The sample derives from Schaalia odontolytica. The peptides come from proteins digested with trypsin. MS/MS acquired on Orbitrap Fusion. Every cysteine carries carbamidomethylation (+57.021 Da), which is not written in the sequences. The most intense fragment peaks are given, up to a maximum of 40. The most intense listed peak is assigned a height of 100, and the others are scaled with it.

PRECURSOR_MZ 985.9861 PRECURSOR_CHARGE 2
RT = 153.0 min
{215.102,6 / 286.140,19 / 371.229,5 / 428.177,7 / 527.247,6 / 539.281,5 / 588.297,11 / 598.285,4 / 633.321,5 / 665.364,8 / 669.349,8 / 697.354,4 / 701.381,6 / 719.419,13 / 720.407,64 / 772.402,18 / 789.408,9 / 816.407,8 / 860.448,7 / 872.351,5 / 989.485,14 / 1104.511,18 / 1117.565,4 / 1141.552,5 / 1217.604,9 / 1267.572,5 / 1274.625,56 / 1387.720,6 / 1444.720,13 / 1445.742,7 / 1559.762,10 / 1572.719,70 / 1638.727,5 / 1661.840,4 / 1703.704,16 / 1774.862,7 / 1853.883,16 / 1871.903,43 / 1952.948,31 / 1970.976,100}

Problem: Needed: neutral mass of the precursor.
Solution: Multiplying (m/z − 1.00728) by 2 gives a neutral mass of 1969.958 Da.

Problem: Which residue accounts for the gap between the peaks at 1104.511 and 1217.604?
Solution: The match is leucine or isoleucine (L/I): gap 113.093, residue mass 113.084.

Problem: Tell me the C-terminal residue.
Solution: Arginine, symbol R.

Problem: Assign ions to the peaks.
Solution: 286.140 = internal DGI, 428.177 = internal PNTD, 527.247 = b5, 598.285 = internal PNTDGI, 633.321 = y5, 697.354 = b7, 789.408 = y7, 860.448 = y8, 989.485 = y9, 1104.511 = y10, 1217.604 = y11, 1274.625 = y12, 1387.720 = y13, 1444.720 = y14, 1559.762 = y15, 1774.862 = y17, 1853.883 = y18-18, 1871.903 = y18, 1970.976 = precursor

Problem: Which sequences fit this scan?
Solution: VPNTDGIGLDEAGVELTDR
Confidence: high

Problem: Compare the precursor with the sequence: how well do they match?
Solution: m/z calculated: 985.9869. Resulting error: -0.8 ppm.